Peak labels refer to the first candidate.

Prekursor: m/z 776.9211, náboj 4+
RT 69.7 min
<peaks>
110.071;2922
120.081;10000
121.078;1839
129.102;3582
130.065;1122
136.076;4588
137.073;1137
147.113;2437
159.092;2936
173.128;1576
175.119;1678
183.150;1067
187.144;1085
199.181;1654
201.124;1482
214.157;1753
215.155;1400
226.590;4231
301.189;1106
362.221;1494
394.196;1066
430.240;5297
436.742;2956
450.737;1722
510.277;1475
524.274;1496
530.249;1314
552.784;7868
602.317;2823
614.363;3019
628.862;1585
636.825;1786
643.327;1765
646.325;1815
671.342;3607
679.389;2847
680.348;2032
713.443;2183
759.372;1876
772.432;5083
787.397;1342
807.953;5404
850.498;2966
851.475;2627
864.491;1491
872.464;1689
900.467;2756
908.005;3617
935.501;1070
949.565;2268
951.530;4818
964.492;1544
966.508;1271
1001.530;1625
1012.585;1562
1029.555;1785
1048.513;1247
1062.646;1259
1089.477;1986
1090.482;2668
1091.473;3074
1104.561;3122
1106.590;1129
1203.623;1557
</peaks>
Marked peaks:
ion	m/z
y1	175.119
y4	430.240
y6	614.363
y7	713.443
y8	850.498
y9	949.565
y10	1062.646
y12^2+	628.862
y13^2+	679.389
y14^2+	772.432
y15^2+	807.953
y16^2+	864.491
y17^2+	908.005
y18^2+	951.530
y20^2+	1029.555
b4	530.249
b5	643.327
b7	787.397
b7^2+	394.196
b8	900.467
b8^2+	450.737
b9^2+	524.274
b10	1104.561
b10^2+	552.784
b11	1203.623
b11^2+	602.317
b12-18^2+	636.825
b13-18^2+	680.348
int LS-28	173.128
int LS	201.124
immonium H	110.071
immonium F	120.081
immonium W	159.092
Proposed sequence: (fo)-LNHHLSGLFGVSSLAWTGHLVHVAIPASR
Estimated probability: 0.75

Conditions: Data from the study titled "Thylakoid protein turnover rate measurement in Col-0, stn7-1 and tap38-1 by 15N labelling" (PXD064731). This one is from Arabidopsis thaliana. Experimental condition: strain: Col-0; genotype: wild type; treatment: 15N metabolic labelling. Digestion of the proteins employed trypsin. Acquisition: HCD on Orbitrap Exploris 240.